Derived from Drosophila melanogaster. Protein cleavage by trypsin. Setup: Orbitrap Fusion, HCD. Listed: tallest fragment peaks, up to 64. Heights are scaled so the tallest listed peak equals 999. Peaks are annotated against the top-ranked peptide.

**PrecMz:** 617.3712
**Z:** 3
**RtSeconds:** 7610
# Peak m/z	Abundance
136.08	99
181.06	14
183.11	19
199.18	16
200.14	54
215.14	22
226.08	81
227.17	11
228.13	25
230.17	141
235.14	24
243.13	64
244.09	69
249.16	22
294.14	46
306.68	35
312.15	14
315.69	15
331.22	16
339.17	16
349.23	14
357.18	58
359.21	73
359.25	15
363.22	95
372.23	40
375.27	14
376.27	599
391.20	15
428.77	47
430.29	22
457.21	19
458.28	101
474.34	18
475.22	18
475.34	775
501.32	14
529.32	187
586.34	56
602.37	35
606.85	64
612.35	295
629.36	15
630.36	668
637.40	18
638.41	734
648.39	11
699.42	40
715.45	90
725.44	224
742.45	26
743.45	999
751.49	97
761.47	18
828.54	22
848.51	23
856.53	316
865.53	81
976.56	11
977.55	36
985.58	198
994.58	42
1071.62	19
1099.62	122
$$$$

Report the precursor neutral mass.
It comes to 1849.092 Da, via (m/z − 1.00728) × 3.

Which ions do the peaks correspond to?
376.27 y(1) +K[+229.1629]
475.34 y(2) +V
638.41 y(3) +Y
751.49 y(4) +L
865.53 y(5) +N
994.58 y(6) +E
359.21 b(1) +[+229.1629]-E
458.28 b(2) +V
529.32 b(3) +A
630.36 b(4) +T
743.45 b(5) +L
856.53 b(6) +I
985.58 b(7) +E
1099.62 b(8) +N
359.25 y(1)-NH3
848.51 y(5)-NH3
976.56 y(6)-H2O
977.55 y(6)-NH3
612.35 b(4)-H2O
725.44 b(5)-H2O
331.22 a(1)
430.29 a(2)
501.32 a(3)
602.37 a(4)
715.45 a(5)
828.54 a(6)
1071.62 a(8)
199.18 LI-CO internal
200.14 NL-CO internal
215.14 TL internal
226.08 EN-H2O internal
227.17 LI internal
228.13 NL internal
243.13 IE internal
244.09 EN internal
339.17 IEN-H2O internal
357.18 IEN internal
391.20 NLY internal
136.08 imm(Y)
230.17 cleaved tag

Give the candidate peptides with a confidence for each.
[+229.1629]-EVATLIENLYVK[+229.1629] (0.99)

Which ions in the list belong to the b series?
b1, b2, b3, b4, b5, b6, b7 and b8.

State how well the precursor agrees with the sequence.
Expected m/z 617.3728; deviation -2.6 ppm.

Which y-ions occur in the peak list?
y1, y2, y3, y4, y5 and y6.